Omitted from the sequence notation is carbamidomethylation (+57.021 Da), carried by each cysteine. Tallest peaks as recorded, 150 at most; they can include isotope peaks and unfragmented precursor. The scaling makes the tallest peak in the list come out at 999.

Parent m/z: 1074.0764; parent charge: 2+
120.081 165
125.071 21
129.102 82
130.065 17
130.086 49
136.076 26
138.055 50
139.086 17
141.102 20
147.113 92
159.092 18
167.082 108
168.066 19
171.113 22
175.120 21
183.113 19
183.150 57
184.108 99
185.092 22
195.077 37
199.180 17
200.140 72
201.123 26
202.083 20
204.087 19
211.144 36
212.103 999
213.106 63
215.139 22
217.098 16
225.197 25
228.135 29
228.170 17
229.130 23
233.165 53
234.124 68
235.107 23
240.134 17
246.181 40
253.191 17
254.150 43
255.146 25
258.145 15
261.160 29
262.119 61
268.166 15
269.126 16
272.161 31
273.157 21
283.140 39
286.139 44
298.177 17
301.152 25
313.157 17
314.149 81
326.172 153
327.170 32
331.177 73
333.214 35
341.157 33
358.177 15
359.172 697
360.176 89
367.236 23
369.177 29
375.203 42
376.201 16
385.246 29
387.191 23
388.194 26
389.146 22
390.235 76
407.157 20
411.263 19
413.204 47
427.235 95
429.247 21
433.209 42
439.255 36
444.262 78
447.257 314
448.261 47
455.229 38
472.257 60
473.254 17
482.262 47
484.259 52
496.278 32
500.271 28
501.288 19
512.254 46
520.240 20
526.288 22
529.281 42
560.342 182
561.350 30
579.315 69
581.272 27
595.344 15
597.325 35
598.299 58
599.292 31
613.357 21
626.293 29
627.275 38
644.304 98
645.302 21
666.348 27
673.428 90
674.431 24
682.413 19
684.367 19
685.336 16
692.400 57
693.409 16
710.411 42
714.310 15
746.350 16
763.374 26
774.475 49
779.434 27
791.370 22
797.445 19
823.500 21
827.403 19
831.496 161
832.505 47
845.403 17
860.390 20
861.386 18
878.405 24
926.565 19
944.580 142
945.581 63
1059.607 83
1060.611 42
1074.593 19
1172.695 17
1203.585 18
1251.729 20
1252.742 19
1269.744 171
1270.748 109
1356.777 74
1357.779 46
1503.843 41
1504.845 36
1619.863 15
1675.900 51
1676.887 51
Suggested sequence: PNFLGDFSPIDLGTLIGGSVK - high
PTMs: none | Molecular formula: C99H155N23O30 | Monoisotopic mass: 2146.1310 Da | Error: +3.4 ppm | Bonds covered: 19 of 20 | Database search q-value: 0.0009 | From protein: Uncharacterized protein (TDE_1642, Q73M67) | Protein positions: 29-49 | Species: Treponema denticola | Termini: one end was not made by the enzyme | Stretches of unproven order: P1-N2
Fragment ions: 212.103 [b2]; 359.172 [b3]; 447.257 [y5]; 560.342 [y6]; 1269.744 [y13]; 120.081 [imm. F]; 831.496 [y9]; 326.172 [int PID]; 944.580 [y10]; 1270.748 [y13 iso1]; 167.082 [int SP-18]; 184.108 [a2]; 644.304 [b6]; 147.113 [y1]; 673.428 [y7]; 360.176 [b3 iso1]; 1059.607 [y11]; 129.102 [y1-18]; 444.262 [a4]; 390.235 [y4]; 1356.777 [y14]; 331.177 [a3]; 234.124 [int NF-28]; 945.581 [y10 iso1]; 213.106 [b2 iso1]; 262.119 [int NF]; 472.257 [b4]; 183.150 [int PI-28]; 233.165 [int FL-28]; 1675.900 [y17]; 774.475 [y8]; 130.086 [y1-17]; 448.261 [y5 iso1]; 413.204 [int SPID]; 832.505 [y9 iso1]; 1357.779 [y14 iso1]; 512.254 [b5-17]; 286.139 [int LGD]; 254.150 [int LGT-18]; 375.203 [int NFL]; 1060.611 [y11 iso1]; 529.281 [b5]; 433.209 [int FLGD]; 1503.843 [y15]; 246.181 [y2]; 455.229 [b4-17]; 627.275 [b6-17]; 195.077 [b2-17]; 439.255 [int PIDL]; 1504.845 [y15 iso1]; 211.144 [int PI]; 333.214 [y3]; 597.325 [int PIDLGT]; 496.278 [int PIDLG]; 272.161 [int LGT]; 561.350 [y6 iso1]; 385.246 [int LGTL]; 228.135 [int IGG]; 626.293 [b6-18]; 261.160 [int FL]; 763.374 [a7]; 301.152 [int GGSV]; 878.405 [b8]; 674.431 [y7 iso1]; 235.107 [int FS]; 387.191 [int DLGT]; 185.092 [int SP]; 171.113 [int LG]; 791.370 [b7]; 215.139 [int TL]; 645.302 [b6 iso1]; 429.247 [y5-18]; 202.083 [int GGS]; 860.390 [b8-18]; 407.157 [int GDFS]; 1251.729 [y13-18]; 1252.742 [y13-18 iso1]; 926.565 [y10-18]; 861.386 [b8-18 iso1]; 298.177 [int SPI]; 1172.695 [y12]; 228.170 [y2-18]; 217.098 [int FS-18]

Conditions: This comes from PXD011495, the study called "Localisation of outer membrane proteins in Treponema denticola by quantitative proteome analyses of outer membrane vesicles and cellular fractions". The sample material stems from Treponema denticola ATCC 35405. Recorded for this sample: strain: ATCC 35405. Digestion: trypsin. Acquisition details: instrument Q Exactive, fragmentation HCD.